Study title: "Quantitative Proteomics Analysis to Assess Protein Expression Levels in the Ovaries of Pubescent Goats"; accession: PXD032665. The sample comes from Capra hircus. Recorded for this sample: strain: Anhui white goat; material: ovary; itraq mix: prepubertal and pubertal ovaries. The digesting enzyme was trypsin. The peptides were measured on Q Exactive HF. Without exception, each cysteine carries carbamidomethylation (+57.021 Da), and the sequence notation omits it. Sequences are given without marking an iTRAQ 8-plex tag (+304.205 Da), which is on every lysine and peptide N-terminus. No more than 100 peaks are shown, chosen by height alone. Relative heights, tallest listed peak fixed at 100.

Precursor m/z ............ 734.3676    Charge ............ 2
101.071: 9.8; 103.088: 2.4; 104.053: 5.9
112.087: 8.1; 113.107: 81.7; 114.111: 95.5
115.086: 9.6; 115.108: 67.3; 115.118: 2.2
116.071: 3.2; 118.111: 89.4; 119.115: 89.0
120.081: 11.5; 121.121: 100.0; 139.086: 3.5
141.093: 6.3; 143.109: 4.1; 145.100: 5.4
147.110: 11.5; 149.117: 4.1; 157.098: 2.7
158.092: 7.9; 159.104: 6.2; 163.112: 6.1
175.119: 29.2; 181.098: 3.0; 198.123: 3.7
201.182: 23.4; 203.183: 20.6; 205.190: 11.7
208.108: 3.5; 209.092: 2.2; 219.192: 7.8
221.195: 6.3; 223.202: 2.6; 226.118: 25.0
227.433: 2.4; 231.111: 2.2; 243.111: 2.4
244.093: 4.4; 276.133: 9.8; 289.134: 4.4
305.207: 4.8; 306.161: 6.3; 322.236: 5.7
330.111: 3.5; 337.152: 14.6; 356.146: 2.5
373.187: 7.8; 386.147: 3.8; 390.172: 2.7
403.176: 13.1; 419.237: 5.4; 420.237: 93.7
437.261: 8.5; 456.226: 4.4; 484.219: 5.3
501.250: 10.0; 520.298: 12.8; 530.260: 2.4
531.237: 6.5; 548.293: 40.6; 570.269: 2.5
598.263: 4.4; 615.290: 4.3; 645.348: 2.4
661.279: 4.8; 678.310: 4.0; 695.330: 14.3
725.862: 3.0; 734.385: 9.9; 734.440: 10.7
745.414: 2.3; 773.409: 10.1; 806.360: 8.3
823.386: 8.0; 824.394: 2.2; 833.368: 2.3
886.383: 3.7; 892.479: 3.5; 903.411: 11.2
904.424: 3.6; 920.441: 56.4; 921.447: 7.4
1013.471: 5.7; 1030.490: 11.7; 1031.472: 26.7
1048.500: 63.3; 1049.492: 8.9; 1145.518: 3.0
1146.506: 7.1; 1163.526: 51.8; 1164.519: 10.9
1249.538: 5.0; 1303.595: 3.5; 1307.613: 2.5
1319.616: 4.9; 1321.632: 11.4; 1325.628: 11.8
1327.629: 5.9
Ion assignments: 101.071 = immonium Q; 104.053 = immonium M; 112.087 = immonium R-NH3; 113.107 = reporter; 114.111 = reporter; 115.108 = reporter; 115.118 = reporter; 118.111 = reporter; 119.115 = reporter; 121.121 = reporter; 158.092 = y1-NH3; 175.119 = y1; 198.123 = internal QP-CO; 226.118 = internal QP; 276.133 = internal QF; 289.134 = y2-NH3; 306.161 = y2; 373.187 = internal PQF; 403.176 = y3-NH3; 420.237 = b1; 520.298 = a2; 531.237 = y4-NH3; 548.293 = b2; 615.290 = internal PQFQN; 645.348 = b3; 678.310 = y5-NH3; 695.330 = y5; 725.862 = p-NH3(2+); 745.414 = a4; 773.409 = b4; 806.360 = y6-NH3; 823.386 = y6; 824.394 = y6 iso1; 903.411 = y7-NH3; 920.441 = y7; 921.447 = y7 iso1; 1031.472 = y8-NH3; 1048.500 = y8
Candidate: DQPQFQNMR
Posterior probability: 99%
Modified residues: only the fixed ones; Molecular formula: C55[13C]7H98N19[15N]O19S; Matched intensity: 70%; Backbone bonds with an ion: 6 of 8; Protein: UV excision repair protein RAD23 (RAD23A, A0A8C2SJA7); Precursor neutral mass: 1466.721 Da